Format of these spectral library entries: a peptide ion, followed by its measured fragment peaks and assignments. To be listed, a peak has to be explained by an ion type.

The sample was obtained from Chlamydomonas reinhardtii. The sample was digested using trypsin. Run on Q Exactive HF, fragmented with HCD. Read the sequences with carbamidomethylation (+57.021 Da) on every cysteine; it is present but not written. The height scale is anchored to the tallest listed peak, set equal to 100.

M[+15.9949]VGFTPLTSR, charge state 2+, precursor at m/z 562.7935
104.053; 6 Imm-M
120.081; 12 Imm-F
175.119; 17 y1
219.116; 100 a2
240.135; 10 b3-CH4SO
247.111; 33 b2
304.132; 20 b3
573.335; 49 y5
674.383; 20 y6
821.449; 13 y7
878.472; 70 y8
977.532; 6 y9
Assignment confidence: almost certain

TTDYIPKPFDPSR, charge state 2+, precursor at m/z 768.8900
120.081; 5 Imm-F
136.076; 15 Imm-Y
175.120; 18 y1
185.092; 7 b2-H2O
203.103; 9 b2
226.155; 26 int. PK
251.102; 6 int. DY-CO
279.096; 6 int. DY
300.118; 18 b3-H2O
318.130; 51 b3
341.191; 7 y3-H2O
359.204; 100 y3
380.147; 5 int. TDY
453.197; 29 a4
463.182; 7 b4-H2O
472.251; 5 y8^2
481.193; 30 b4
718.352; 23 y6
943.500; 97 y8
1056.584; 6 y9
Assignment confidence: almost certain

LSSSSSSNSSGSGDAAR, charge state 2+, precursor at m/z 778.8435
173.129; 55 a2
175.071; 43 int. SS
175.119; 68 y1
183.113; 40 b2-H2O
201.124; 52 b2
244.093; 47 int. GDA
270.145; 63 b3-H2O
317.194; 79 y3
331.126; 30 int. SGDA
489.242; 38 y5
576.266; 28 y6
633.293; 84 y7
720.328; 100 y8
807.358; 75 y9
921.394; 74 y10
1008.431; 80 y11
1095.477; 91 y12
1182.483; 64 y13
1269.509; 32 y14
1356.543; 40 y15
Assignment confidence: almost certain

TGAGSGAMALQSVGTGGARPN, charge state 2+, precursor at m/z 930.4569
159.077; 21 b2
212.104; 18 b3-H2O
230.114; 33 b3
484.213; 45 b7-H2O
571.298; 29 y6
686.290; 29 b9-H2O
729.361; 81 y8
828.431; 29 y9
915.474; 73 y10
1026.481; 38 y11-NH3
1043.531; 100 y11
1156.599; 64 y12
1227.649; 72 y13
1358.683; 47 y14
Assignment confidence: almost certain